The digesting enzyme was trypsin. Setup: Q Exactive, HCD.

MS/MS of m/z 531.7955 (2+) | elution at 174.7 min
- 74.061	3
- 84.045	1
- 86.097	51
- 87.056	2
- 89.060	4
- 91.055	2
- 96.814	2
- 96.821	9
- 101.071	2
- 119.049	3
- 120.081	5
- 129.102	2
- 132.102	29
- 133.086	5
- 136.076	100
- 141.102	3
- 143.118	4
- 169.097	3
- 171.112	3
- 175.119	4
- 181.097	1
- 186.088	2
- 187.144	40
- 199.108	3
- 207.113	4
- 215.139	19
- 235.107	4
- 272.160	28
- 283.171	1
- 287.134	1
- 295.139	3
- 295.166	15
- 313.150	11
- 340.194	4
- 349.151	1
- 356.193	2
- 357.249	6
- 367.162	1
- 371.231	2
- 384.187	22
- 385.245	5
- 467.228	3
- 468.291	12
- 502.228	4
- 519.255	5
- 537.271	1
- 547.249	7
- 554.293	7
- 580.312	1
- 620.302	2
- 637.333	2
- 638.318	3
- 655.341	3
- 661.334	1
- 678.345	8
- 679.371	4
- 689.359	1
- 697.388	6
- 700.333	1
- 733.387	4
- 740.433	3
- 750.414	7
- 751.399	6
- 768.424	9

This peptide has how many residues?
A total of 10 residues.

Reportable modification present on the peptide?
No.

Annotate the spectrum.
74.061	a1
86.097	immonium L/I
87.056	immonium N
132.102	y1
136.076	immonium Y
143.118	int LG-CO
171.112	int LG
181.097	int PT-H2O
186.088	int NA
187.144	a2
199.108	int PT
207.113	int AY-CO
215.139	b2
235.107	int AY
272.160	b3
287.134	int TNA
295.139	int PTN-H2O
295.166	y2
313.150	int PTN
349.151	int NAY
357.249	a4
384.187	int PTNA
385.245	b4
547.249	int PTNAY
678.345	y6
679.371	b7-H2O
697.388	b7
740.433	a8
750.414	b8-H2O
751.399	b8-NH3
768.424	b8

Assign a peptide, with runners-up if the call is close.
TLGLPTNAYI
Assignment confidence: 0.99

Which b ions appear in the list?
b2, b3, b4, b7 and b8.

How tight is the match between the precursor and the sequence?
The calculated m/z comes out at 531.7951, for an error of +0.7 ppm.

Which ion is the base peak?
m/z 136.076, ion immonium Y, the immonium ion of tyrosine.